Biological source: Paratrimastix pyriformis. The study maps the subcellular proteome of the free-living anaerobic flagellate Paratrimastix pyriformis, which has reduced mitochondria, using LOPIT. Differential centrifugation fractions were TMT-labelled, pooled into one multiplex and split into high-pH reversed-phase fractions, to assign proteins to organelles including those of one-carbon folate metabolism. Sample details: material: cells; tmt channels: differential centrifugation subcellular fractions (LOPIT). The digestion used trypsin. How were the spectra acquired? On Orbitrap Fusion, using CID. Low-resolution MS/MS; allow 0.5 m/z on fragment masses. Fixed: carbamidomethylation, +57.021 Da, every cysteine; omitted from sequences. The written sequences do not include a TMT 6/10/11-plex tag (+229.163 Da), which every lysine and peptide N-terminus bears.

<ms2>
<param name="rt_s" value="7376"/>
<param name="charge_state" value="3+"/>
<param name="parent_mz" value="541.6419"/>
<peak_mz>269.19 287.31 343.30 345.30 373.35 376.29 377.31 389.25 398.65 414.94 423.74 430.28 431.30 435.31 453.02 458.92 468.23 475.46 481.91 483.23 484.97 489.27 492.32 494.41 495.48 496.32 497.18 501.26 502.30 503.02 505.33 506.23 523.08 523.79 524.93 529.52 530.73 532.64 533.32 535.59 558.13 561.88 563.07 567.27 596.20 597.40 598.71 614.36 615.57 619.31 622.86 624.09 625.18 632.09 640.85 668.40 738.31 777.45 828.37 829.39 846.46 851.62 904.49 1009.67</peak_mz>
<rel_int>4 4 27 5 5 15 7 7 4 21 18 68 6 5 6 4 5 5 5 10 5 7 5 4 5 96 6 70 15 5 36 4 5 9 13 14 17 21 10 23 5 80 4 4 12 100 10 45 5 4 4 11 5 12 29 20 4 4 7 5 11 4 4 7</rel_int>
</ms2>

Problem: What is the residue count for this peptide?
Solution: Residue count: 13.

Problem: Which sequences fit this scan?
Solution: ASPFLTYLASPAR
Estimated probability: 99%

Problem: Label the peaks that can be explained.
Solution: 343.30 (y3+); 430.28 (y4+); 501.26 (y5+); 614.36 (y6+); 777.45 (y7+); 389.25 (y7++); 496.32 (y9++); 846.46 (b6+); 423.74 (b6++); 1009.67 (b7+); 505.33 (b7++); 561.88 (b8++); 597.40 (b9++); 640.85 (b10++); 483.23 (y5-H2O+); 414.94 (b6-H2O++); 632.09 (b10-H2O++); 535.59 (parent-H2O+++); 431.30 (y4+ 13C); 502.30 (y5+ 13C)